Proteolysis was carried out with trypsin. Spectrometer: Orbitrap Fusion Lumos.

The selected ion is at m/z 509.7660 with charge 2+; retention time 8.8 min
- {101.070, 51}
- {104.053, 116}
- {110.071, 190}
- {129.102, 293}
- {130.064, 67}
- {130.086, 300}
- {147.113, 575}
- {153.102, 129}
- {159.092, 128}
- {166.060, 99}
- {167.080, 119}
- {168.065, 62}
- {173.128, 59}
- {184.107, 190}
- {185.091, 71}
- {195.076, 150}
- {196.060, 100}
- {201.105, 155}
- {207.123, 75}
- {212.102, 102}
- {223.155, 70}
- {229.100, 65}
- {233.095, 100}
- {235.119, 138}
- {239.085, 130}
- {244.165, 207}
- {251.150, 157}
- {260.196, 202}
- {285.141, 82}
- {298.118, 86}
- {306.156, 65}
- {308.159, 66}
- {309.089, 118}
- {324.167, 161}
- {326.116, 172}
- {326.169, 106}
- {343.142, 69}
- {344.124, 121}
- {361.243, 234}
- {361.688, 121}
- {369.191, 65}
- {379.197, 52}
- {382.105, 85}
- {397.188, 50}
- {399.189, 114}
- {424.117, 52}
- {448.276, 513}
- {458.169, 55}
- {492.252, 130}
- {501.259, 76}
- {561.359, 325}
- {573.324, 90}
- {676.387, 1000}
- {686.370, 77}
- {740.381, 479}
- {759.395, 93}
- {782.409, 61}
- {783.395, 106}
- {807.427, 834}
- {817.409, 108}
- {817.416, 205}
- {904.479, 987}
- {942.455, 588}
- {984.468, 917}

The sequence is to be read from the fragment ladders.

The precursor's neutral mass is 1017.517 Da, given m/z 509.7660 and charge 2+.

From the C-terminus, the y series, with water plus one proton (19.018) as its origin:
y1 147.113: +128.095 = K
y2 260.196: +113.083 = L/I
y3 361.243: +101.047 = T
y4 448.276: +87.033 = S
y5 561.359: +113.083 = L/I
y6 676.387: +115.028 = D
y7 807.427: +131.040 = M
y8 904.479: +97.052 = P
What remains between the final y ion and the whole peptide (MH+)? 114.05 = N

b series, read from the N-terminus, beginning at a proton (1.007):
b2 212.102: +211.095 = possibly N + P (order not shown)
b3 343.142: +131.040 = M
b4 458.169: +115.027 = D

The matched peptide is NPMDLSTIK, calculated mass 1017.516 Da. The masses do not tell L from I, so that choice is not read from the ladders.

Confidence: 99%
Peak identities: 147.113 = y1, 260.196 = y2, 361.243 = y3, 448.276 = y4, 561.359 = y5, 676.387 = y6, 807.427 = y7, 904.479 = y8, 212.102 = b2, 343.142 = b3, 458.169 = b4, 129.102 = y1-18, 130.086 = y1-17, 195.076 = b2-17, 326.116 = b3-17, 184.107 = a2, 201.105 = int. PM-28, 229.100 = int. PM, 344.124 = int. PMD, 104.053 = Imm-M